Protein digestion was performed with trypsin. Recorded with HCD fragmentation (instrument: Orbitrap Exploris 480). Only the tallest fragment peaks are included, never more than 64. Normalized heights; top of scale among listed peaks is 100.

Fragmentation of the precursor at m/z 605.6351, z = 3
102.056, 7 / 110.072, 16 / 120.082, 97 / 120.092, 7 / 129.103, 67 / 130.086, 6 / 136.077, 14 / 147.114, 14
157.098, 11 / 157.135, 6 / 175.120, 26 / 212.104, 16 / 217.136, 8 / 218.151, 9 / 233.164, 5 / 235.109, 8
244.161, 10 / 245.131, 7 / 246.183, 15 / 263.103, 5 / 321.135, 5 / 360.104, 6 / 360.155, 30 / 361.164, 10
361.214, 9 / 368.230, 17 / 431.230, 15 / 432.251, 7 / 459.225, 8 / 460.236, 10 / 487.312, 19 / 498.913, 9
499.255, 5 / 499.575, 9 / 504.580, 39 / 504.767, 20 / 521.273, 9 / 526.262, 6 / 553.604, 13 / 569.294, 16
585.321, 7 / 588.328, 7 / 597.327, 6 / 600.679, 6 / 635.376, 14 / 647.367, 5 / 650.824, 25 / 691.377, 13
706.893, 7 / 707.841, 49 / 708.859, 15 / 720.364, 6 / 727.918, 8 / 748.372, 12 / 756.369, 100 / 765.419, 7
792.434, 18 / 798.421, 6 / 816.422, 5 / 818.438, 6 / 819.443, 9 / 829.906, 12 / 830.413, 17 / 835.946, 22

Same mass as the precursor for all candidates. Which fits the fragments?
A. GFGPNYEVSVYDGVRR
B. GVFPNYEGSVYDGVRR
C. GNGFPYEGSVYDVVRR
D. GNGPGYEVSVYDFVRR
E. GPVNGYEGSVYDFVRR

GVFPNYEGSVYDGVRR, labeled B.

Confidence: confident, 99%
Assigned peaks: 102.056 [immonium E], 120.082 [immonium F], 129.103 [a2], 136.077 [immonium Y], 157.098 [b2], 175.120 [y1], 212.104 [internal-PN], 217.136 [internal-FP-CO], 244.161 [y4(2+)], 245.131 [internal-FP], 487.312 [y4], 504.580 [y13(3+)], 504.767 [y9(2+)], 553.604 [y14(3+)], 569.294 [y10(2+)], 585.321 [y5-NH3], 650.824 [y11(2+)], 707.841 [y12(2+)], 748.372 [y6-NH3], 756.369 [y13(2+)], 829.906 [y14(2+)], 830.413 [y14(2+) iso1]